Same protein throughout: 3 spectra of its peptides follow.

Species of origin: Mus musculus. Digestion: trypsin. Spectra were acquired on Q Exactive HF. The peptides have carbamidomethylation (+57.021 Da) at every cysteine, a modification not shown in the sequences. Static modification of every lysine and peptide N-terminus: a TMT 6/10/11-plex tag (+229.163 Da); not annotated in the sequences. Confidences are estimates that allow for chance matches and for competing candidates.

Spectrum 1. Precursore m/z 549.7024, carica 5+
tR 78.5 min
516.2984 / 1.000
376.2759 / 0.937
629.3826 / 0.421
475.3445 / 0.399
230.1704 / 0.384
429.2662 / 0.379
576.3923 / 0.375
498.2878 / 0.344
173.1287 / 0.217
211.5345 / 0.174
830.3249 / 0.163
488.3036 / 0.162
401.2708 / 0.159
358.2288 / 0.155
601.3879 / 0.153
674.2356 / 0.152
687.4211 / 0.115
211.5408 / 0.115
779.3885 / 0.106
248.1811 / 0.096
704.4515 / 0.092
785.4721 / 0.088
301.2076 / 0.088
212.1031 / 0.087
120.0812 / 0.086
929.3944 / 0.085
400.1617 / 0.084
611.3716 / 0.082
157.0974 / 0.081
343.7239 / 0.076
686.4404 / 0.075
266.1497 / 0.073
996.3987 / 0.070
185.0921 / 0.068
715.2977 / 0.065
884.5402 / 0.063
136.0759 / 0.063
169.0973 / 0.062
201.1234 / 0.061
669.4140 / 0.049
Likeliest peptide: AGASIVGVNCHFDPSVSLQTVK, near certain, 99%
Peak identities:
516.2984 / 1.000 (b4)
376.2759 / 0.937 (y1)
629.3826 / 0.421 (b5)
475.3445 / 0.399 (y2)
230.1704 / 0.384 (tag ion)
429.2662 / 0.379 (b3)
576.3923 / 0.375 (y3)
498.2878 / 0.344 (b4-H2O)
173.1287 / 0.217 (int. SI-CO)
211.5345 / 0.174 (n/a)
830.3249 / 0.163 (n/a)
488.3036 / 0.162 (a4)
401.2708 / 0.159 (a3)
358.2288 / 0.155 (b2)
601.3879 / 0.153 (a5)
674.2356 / 0.152 (n/a)
687.4211 / 0.115 (y4-NH3)
211.5408 / 0.115 (n/a)
779.3885 / 0.106 (b13²⁺)
248.1811 / 0.096 (n/a)
704.4515 / 0.092 (y4)
785.4721 / 0.088 (b7)
301.2076 / 0.088 (b1)
212.1031 / 0.087 (n/a)
120.0812 / 0.086 (immonium F)
929.3944 / 0.085 (n/a)
400.1617 / 0.084 (int. HFD)
611.3716 / 0.082 (b5-H2O)
157.0974 / 0.081 (int. VG)
343.7239 / 0.076 (y4-H2O²⁺)
686.4404 / 0.075 (y4-H2O)
266.1497 / 0.073 (n/a)
996.3987 / 0.070 (n/a)
185.0921 / 0.068 (int. PS)
715.2977 / 0.065 (n/a)
884.5402 / 0.063 (b8)
136.0759 / 0.063 (n/a)
169.0973 / 0.062 (n/a)
201.1234 / 0.061 (int. SI)
669.4140 / 0.049 (n/a)

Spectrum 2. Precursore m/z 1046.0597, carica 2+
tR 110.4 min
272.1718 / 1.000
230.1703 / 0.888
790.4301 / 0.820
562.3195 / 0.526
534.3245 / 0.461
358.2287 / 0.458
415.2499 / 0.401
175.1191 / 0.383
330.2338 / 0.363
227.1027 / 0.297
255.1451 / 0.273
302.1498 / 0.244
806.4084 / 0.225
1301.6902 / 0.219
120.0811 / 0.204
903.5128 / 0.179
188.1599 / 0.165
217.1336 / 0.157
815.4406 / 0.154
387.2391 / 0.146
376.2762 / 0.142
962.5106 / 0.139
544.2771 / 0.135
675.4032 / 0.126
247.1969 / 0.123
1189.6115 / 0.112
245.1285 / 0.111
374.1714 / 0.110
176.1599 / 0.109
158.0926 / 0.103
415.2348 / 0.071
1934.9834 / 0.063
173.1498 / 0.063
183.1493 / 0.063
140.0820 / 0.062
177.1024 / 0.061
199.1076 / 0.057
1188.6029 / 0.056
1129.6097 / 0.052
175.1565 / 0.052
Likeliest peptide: QGFIDLPEFPFGLEPR, near certain, 99%
Peak identities:
272.1718 / 1.000 (y2)
230.1703 / 0.888 (tag ion)
790.4301 / 0.820 (b5)
562.3195 / 0.526 (b3)
534.3245 / 0.461 (a3)
358.2287 / 0.458 (b1)
415.2499 / 0.401 (b2)
175.1191 / 0.383 (y1)
330.2338 / 0.363 (a1)
227.1027 / 0.297 (int. PE)
255.1451 / 0.273 (y2-NH3)
302.1498 / 0.244 (int. PFG)
806.4084 / 0.225 (n/a)
1301.6902 / 0.219 (y11)
120.0811 / 0.204 (immonium F)
903.5128 / 0.179 (b6)
188.1599 / 0.165 (n/a)
217.1336 / 0.157 (int. FP-CO)
815.4406 / 0.154 (y7)
387.2391 / 0.146 (n/a)
376.2762 / 0.142 (n/a)
962.5106 / 0.139 (y8)
544.2771 / 0.135 (int. PFGLE)
675.4032 / 0.126 (b4)
247.1969 / 0.123 (n/a)
1189.6115 / 0.112 (n/a)
245.1285 / 0.111 (int. FP)
374.1714 / 0.110 (int. PEF)
176.1599 / 0.109 (n/a)
158.0926 / 0.103 (y1-NH3)
415.2348 / 0.071 (int. PFGL)
1934.9834 / 0.063 (n/a)
173.1498 / 0.063 (n/a)
183.1493 / 0.063 (n/a)
140.0820 / 0.062 (n/a)
177.1024 / 0.061 (n/a)
199.1076 / 0.057 (int. PE-CO)
1188.6029 / 0.056 (y10)
1129.6097 / 0.052 (b8)
175.1565 / 0.052 (n/a)

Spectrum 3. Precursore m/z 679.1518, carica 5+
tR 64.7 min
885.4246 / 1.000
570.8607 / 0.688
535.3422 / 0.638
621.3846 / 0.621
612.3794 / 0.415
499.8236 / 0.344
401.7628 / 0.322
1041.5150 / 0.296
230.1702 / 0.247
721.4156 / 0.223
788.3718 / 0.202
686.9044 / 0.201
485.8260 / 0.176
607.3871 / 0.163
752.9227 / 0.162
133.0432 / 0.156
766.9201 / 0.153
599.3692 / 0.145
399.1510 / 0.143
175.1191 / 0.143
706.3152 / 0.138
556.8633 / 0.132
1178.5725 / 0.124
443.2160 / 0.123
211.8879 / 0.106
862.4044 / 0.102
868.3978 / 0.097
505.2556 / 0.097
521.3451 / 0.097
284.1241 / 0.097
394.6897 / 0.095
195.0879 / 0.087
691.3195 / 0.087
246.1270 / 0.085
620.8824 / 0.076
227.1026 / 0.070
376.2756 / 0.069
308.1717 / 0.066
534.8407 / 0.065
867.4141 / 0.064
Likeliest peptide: ASGKPVAATMCIGPEGDLHGVPPGECAVR, near certain, 99%
Peak identities:
885.4246 / 1.000 (y8)
570.8607 / 0.688 (b8²⁺)
535.3422 / 0.638 (b7²⁺)
621.3846 / 0.621 (b9²⁺)
612.3794 / 0.415 (b9-H2O²⁺)
499.8236 / 0.344 (b6²⁺)
401.7628 / 0.322 (b4²⁺)
1041.5150 / 0.296 (y10)
230.1702 / 0.247 (tag ion)
721.4156 / 0.223 (n/a)
788.3718 / 0.202 (y7)
686.9044 / 0.201 (b10²⁺)
485.8260 / 0.176 (n/a)
607.3871 / 0.163 (n/a)
752.9227 / 0.162 (n/a)
133.0432 / 0.156 (immonium C(cam))
766.9201 / 0.153 (b11²⁺)
599.3692 / 0.145 (int. SGKP)
399.1510 / 0.143 (int. PEGD)
175.1191 / 0.143 (y1)
706.3152 / 0.138 (n/a)
556.8633 / 0.132 (n/a)
1178.5725 / 0.124 (y11)
443.2160 / 0.123 (y8²⁺)
211.8879 / 0.106 (n/a)
862.4044 / 0.102 (n/a)
868.3978 / 0.097 (y8-NH3)
505.2556 / 0.097 (y4)
521.3451 / 0.097 (n/a)
284.1241 / 0.097 (int. GPE)
394.6897 / 0.095 (y7²⁺)
195.0879 / 0.087 (int. HG)
691.3195 / 0.087 (y6)
246.1270 / 0.085 (n/a)
620.8824 / 0.076 (n/a)
227.1026 / 0.070 (int. PE)
376.2756 / 0.069 (n/a)
308.1717 / 0.066 (int. LHG)
534.8407 / 0.065 (n/a)
867.4141 / 0.064 (y8-H2O)

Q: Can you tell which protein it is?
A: Betaine--homocysteine S-methyltransferase 1 (Bhmt, O35490).

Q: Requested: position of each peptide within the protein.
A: ASGKPVAATMCIGPEGDLHGVPPGECAVR (176-204), AGASIVGVNCHFDPSVSLQTVK (208-229), QGFIDLPEFPFGLEPR (259-274).

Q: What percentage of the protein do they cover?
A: 67 of its 407 residues (16%).